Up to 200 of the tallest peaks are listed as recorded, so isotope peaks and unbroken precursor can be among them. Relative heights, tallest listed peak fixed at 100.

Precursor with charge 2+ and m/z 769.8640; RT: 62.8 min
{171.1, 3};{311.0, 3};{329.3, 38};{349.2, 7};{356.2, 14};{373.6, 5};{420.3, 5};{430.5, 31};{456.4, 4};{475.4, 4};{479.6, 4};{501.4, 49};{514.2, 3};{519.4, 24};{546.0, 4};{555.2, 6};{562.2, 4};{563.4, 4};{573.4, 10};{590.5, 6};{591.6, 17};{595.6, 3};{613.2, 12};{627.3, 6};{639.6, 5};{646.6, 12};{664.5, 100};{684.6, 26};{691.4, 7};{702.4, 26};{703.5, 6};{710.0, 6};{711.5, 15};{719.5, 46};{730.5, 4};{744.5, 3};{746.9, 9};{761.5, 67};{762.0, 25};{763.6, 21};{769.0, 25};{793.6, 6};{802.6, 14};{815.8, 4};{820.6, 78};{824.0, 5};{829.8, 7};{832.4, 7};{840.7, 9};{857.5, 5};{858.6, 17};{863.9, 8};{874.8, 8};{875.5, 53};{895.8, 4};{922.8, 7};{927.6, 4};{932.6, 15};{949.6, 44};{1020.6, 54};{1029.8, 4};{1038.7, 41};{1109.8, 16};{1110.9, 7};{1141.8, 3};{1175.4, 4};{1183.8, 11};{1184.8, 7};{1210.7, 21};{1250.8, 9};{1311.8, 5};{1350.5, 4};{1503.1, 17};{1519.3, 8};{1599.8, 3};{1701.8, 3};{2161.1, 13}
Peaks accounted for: [(329.3, "y3+ +GPR"), (430.5, "y4+ +T"), (501.4, "y5+ +A"), (664.5, "y6+ +Y"), (763.6, "y7+ +V"), (820.6, "y8+ +G"), (949.6, "y9+ +E"), (475.4, "y9++"), (1020.6, "y10+ +A"), (1183.8, "y11+ +Y"), (1311.8, "y12+ +Q"), (171.1, "b2+ +VA"), (356.2, "b4+ +GQ"), (519.4, "b5+ +Y"), (590.5, "b6+ +A"), (719.5, "b7+ +E"), (875.5, "b9+ +GV"), (1038.7, "b10+ +Y"), (1109.8, "b11+ +A"), (1210.7, "b12+ +T"), (646.6, "y6-H2O+"), (802.6, "y8-H2O+"), (932.6, "y9-NH3+"), (711.5, "y14-H2O++"), (573.4, "b6-NH3+"), (702.4, "b7-NH3+"), (857.5, "b9-H2O+"), (858.6, "b9-NH3+"), (1250.8, "b13-NH3+"), (691.4, "a7+"), (703.5, "b7-NH3+ iso1"), (1110.9, "b11+ iso1"), (1184.8, "y11+ iso1")]
Ranked matches:
1. VAGQYAEGVYATGPR - 0.99
Molecular formula: C68H103N19O22
Monoisotopic mass: 1537.7525 Da
Cleavages seen: 11 of 14
Source protein: Amino acid ABC transporter, substrate-binding protein (dnl_54780, A0A975GIZ1)
Position in protein: 269-283
Species: Desulfonema limicola
Order not fixed by the main ion series: V1-A2, G13-R15

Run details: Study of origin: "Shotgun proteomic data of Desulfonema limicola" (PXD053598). The biological material was derived from Desulfonema limicola str. Jadebusen. Digestion: trypsin. Recorded on Bruker Daltonics amaZon series. Fragment masses are of low resolution, good to about 0.5 m/z.